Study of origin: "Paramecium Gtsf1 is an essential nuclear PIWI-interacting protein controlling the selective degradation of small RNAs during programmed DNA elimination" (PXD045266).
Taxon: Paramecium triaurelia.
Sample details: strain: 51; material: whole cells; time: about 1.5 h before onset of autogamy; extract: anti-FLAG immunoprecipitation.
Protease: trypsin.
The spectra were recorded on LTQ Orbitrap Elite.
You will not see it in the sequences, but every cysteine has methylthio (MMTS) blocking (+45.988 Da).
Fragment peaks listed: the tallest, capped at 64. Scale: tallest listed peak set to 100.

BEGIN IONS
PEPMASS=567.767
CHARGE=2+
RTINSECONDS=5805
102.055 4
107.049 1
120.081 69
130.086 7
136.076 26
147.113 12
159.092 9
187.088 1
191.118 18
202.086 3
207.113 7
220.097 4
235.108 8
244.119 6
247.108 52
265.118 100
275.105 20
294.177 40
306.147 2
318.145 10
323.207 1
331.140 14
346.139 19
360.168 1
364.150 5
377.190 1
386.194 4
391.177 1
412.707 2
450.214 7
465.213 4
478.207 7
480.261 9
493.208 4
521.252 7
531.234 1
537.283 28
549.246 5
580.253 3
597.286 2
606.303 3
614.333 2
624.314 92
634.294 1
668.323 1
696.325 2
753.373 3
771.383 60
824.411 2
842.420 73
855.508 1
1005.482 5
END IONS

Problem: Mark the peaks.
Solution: 147.113 y1; 480.261 y3; 537.283 y4; 624.314 y5; 771.383 y6; 386.194 y6(2+); 842.420 y7; 1005.482 y8; 364.150 b3; 130.086 y1-NH3; 606.303 y5-H2O; 753.373 y6-H2O; 377.190 y6-H2O(2+); 824.411 y7-H2O; 412.707 y7-H2O(2+); 275.105 b2-H2O; 346.139 b3-H2O; 493.208 b4-H2O; 102.055 a1; 265.118 a2; 207.113 internal YA-CO; 235.108 internal YA; 306.147 internal AFS; 331.140 internal SGW; 391.177 internal GWF; 478.207 internal FSGW; 120.081 F immonium; 136.076 Y immonium; 159.092 W immonium

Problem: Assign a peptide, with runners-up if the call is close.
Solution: EYAFSGWFK
Confidence in the match: almost certain, 99%
Other candidates: -

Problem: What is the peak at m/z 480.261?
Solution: The peak at m/z 480.261 belongs to y3, i.e. the last 3 residues (WFK), charge 1+.

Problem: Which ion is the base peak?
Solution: Peak m/z 265.118 -> a2: the first 2 residues (EY), charge 1+, minus CO.

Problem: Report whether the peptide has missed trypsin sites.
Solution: The peptide contains none.